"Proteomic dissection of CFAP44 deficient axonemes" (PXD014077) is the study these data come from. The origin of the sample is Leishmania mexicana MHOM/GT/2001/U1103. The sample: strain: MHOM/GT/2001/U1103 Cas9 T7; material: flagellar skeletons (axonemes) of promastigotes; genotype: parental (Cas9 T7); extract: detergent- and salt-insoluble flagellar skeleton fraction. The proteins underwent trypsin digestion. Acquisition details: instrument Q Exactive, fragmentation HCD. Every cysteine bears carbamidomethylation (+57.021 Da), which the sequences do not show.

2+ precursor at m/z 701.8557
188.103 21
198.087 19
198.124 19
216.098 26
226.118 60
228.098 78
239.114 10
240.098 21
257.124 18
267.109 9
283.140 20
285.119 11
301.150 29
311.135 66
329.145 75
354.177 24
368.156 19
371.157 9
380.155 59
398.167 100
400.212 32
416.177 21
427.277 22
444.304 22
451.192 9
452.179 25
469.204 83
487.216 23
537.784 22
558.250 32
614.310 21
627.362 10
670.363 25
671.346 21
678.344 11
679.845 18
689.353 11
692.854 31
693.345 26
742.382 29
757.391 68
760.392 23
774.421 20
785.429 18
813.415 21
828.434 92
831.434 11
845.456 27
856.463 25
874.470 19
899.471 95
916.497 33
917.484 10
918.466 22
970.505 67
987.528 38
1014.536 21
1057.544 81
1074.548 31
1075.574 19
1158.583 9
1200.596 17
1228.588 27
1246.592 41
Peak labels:
y3 +LRR 444.30
y6 +SNE 774.42
y7 +A 845.46
y8 +A 916.50
y9 +A 987.53
y10^2 +S 537.78
b2 +[+42.0106]-AN 228.10
b3 +T 329.15
b4 +S 416.18
b5 +A 487.22
b6 +A 558.25
b12 1228.59
y3-17 427.28
y5-17 670.36
y6-17 757.39
y7-17 828.43
y8-17 899.47
y9-17 970.51
y10-17 1057.54
y11-17 1158.58
b3-18 311.14
b4-18 398.17
b5-18 469.20
a3 301.15
a12 1200.60
p-18^2 692.85
p-17^2 693.35
int. NT-28 188.10
int. NT-18 198.09
int. NT 216.10
Peptide candidates: {"[+42.0106]-ANTSAAASNELRR": "99%"}
Mods: acetylation on the N-terminus
Theoretical neutral mass: 1401.6961 Da
Explained intensity: 64%
Backbone bonds with an ion: 8 of 12
Source protein: Uncharacterized protein (LMXM_34_5220, E9B748)
Organism: Leishmania mexicana
Order not shown by the fragments: A1-N2, S8-E10, L11-R12